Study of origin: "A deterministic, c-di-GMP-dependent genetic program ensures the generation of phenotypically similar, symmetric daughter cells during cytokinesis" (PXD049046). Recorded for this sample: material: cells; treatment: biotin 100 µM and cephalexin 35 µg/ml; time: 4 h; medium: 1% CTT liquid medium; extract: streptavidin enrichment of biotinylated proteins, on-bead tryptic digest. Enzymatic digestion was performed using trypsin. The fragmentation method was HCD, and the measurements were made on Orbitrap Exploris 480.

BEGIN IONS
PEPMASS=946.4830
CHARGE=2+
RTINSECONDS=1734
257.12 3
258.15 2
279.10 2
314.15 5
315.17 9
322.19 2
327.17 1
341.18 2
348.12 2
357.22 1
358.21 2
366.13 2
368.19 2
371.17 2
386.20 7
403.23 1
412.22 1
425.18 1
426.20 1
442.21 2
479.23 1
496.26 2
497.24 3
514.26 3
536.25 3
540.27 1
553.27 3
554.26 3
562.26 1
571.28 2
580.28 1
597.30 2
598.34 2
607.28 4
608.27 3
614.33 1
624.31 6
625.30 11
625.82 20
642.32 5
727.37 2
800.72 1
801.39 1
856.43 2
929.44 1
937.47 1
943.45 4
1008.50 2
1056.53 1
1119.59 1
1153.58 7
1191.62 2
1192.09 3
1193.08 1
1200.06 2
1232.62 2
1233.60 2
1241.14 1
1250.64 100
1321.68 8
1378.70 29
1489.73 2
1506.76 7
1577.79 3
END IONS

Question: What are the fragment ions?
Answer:
322.19: y2
598.34: y4
727.37: y5
856.43: y6
943.45: y7
1056.53: y8
1153.58: y9
1250.64: y10
625.82: y10++
1321.68: y11
1378.70: y12
1506.76: y13
1577.79: y14
315.17: b3
386.20: b4
514.26: b5
571.28: b6
642.32: b7
1232.62: y10-H2O
1233.60: y10-NH3
1489.73: y13-NH3
368.19: b4-H2O
496.26: b5-H2O
497.24: b5-NH3
553.27: b6-H2O
554.26: b6-NH3
624.31: b7-H2O
625.30: b7-NH3
358.21: a4
614.33: a7
937.47: precursor-H2O++
257.12: int(AQG)
314.15: int(NAQ)
371.17: int(NAQG)

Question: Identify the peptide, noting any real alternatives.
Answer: SLNAQGAPPLSEEYLFR
Reliability: 99%
Competing matches: nothing close

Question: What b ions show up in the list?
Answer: b3, b4, b5, b6 and b7.

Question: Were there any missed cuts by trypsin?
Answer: Missed cleavages: none.

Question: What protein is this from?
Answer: Aldo/keto reductase (HNV28_03950, A0A7Y4IEB8), residues 239 to 255; it is shared, with other genes numbering 1.

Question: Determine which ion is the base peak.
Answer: Ion: y10. m/z: 1250.64. Corresponds to the last 10 residues (PPLSEEYLFR), charge 1+.